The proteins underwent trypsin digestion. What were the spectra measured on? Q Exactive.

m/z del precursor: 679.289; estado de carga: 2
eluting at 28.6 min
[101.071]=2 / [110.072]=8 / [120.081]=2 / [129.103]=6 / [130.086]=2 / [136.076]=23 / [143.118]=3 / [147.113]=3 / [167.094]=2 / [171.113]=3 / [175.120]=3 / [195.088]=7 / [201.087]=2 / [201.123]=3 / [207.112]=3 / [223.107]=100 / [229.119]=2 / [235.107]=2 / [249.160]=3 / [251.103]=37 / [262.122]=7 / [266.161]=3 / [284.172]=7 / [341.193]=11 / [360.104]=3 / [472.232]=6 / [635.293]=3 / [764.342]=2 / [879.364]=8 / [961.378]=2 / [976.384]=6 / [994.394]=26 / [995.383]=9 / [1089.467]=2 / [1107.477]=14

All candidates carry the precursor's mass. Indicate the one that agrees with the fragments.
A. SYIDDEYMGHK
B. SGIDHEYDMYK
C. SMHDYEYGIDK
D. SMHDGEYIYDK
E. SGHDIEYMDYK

Which one? A, SYIDDEYMGHK. Matched b and y ions by option: 10 for A, 1 for B, 1 for C, 1 for D and 1 for E.

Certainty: confident, 99%
Explained peaks:
y1+	147.113
y2+	284.172
y3+	341.193
y4+	472.232
y5+	635.293
y6+	764.342
y7+	879.364
y8+	994.394
y9+	1107.477
b2+	251.103
y1-H2O+	129.103
y1-NH3+	130.086
y2-H2O+	266.161
y8-H2O+	976.384
y9-H2O+	1089.467
a2+	223.107
GH-CO internal	167.094
GH internal	195.088
ID-CO internal	201.123
ID internal	229.119
DDE internal	360.104
immonium H	110.072
immonium Y	136.076